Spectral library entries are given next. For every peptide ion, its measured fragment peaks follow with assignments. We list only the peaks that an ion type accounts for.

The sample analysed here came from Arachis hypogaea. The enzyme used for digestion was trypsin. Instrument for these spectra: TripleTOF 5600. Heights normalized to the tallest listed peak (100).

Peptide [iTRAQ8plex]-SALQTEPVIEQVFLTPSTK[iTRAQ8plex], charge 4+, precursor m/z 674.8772
[392.2394 41] (b1)
[451.3107 100] (y1)
[463.2816 77] (b2)
[552.3719 23] (y2)
[576.3600 45] (b3)
[639.3999 25] (y3)
[704.4322 48] (b4)
[736.4437 30] (y4)
[787.4598 19] (b5-H2O)
[837.5128 24] (y5)
[934.5032 40] (b6)
Est. probability: 99%